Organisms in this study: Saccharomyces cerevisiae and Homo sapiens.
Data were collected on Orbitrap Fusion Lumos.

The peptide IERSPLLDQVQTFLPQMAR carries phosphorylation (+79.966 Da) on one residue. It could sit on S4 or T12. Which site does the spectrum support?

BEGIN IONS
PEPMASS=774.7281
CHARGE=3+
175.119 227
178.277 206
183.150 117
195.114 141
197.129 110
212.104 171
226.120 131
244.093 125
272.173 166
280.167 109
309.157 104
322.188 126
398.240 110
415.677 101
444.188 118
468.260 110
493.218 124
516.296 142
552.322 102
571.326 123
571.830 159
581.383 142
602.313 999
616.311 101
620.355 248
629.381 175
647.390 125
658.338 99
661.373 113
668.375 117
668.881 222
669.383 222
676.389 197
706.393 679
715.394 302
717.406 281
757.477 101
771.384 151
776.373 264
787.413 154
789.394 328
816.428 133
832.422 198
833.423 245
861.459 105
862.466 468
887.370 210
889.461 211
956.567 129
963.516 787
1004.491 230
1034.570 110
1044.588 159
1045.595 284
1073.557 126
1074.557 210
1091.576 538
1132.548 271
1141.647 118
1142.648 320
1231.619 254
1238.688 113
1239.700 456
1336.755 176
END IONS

The location is S4: IERS(ph)PLLDQVQTFLPQMAR. Take y8 at 963.516, y9 at 1091.576 and b9 at 1132.548: this evidence fits S4 and not T12.

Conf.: 0.99
Identified fragments: y1 at 175.119, y5 at 602.313, y6 at 715.394, y7 at 862.466, y8 at 963.516, y9 at 1091.576, b6 at 776.373, b7 at 889.461, b8 at 1004.491, b9 at 1132.548, b10 at 1231.619, b10 2+ at 616.311, y9-H2O at 1073.557, b4-H3PO4 at 468.260, b9-H3PO4 at 1034.570, a7 at 861.459